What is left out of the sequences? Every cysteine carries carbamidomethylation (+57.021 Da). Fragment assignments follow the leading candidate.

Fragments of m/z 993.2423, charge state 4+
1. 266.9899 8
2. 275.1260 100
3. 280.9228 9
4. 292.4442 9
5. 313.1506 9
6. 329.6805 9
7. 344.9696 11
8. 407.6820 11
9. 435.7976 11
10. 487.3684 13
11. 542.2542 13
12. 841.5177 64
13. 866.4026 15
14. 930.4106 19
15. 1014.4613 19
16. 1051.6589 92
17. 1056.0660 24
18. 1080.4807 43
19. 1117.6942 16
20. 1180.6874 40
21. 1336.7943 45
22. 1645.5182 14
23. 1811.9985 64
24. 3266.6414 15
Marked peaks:
- y4, 487.3684
- y7 +PQE, 841.5177
- y9 +PL, 1051.6589
- y10 +E, 1180.6874
- y12 +GV, 1336.7943
- y16, 1811.9985
- y19++ +PAM, 1056.0660
- b2 +HH, 275.1260
- b18++, 930.4106
- b20++ +PA, 1014.4613
- int. PNT, 313.1506
ID: HHPSNKEEEGLAN(deam)GSAAEPAMPNTYGVEPLPQEVLKK (prob. 0.75) or HHPSN(deam)KEEEGLANGSAAEPAMPNTYGVEPLPQEVLKK (prob. 0.15)
The peaks do not settle the modification site.
Protein match: DNA replication licensing factor MCM2 (MCM2, P49736)
Residues: 686-722
Precursor neutral mass: 3968.940 Da

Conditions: Sample from Homo sapiens. The study compares the global phosphoproteomes of two patient-matched colon cancer cell lines, SW480 (primary tumour) and SW620 (lymph node metastasis), to find constitutive signalling changes linked to metastasis. Three replicate samples (A, B, C) were fractionated and enriched for phosphopeptides by IMAC or TiO2, with non-enriched peptide runs also acquired. Conditions of this sample: material: cultured colon cancer cells; method: Q Exactive LC-MS/MS. Protein cleavage by trypsin. Precursor fragmentation: HCD.